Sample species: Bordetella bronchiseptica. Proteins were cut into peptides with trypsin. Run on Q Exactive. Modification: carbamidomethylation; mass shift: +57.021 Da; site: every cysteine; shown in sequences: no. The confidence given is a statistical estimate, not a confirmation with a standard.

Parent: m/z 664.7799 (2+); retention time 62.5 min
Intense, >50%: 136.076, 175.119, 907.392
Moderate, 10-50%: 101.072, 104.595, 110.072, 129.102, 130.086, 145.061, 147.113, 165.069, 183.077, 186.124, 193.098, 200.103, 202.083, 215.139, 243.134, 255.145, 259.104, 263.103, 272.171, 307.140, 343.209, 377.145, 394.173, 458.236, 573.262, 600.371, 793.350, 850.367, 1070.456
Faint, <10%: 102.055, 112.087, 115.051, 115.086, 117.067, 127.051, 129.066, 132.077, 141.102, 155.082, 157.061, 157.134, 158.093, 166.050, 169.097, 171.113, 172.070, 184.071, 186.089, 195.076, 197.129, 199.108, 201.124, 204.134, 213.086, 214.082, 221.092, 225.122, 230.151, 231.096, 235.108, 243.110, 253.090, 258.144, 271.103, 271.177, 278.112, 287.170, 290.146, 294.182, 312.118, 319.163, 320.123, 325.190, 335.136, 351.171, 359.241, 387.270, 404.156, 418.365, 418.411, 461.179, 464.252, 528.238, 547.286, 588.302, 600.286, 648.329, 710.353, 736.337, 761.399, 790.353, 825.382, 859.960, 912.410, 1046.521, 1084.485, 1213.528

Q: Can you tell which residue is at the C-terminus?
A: R = arginine.

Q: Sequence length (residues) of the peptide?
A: 14 residues long.

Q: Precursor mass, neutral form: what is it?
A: That works out to 1327.545 Da: (m/z − 1.00728) × 2.

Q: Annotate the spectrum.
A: 112.09 (imm R-NH3), 115.05 (internal-GG), 117.07 (a2), 127.05 (b2-H2O), 136.08 (imm Y), 141.10 (internal-AP-CO), 145.06 (b2), 158.09 (y1-NH3), 169.10 (internal-AP), 172.07 (internal-GGG), 175.12 (y1), 184.07 (b3-H2O), 193.10 (internal-GY-CO), 202.08 (b3), 221.09 (internal-GY), 255.15 (y2-NH3), 259.10 (b4), 272.17 (y2), 278.11 (internal-GGY), 335.14 (internal-GGGY), 343.21 (y3), 404.16 (b5-H2O), 458.24 (y4), 461.18 (b6-H2O), 573.26 (y5), 736.34 (y6), 793.35 (y7), 850.37 (y8), 907.39 (y9), 1070.46 (y10)

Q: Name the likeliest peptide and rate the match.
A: SGGGYGGGYDDAPR (prob. 99%)

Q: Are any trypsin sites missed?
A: No missed sites.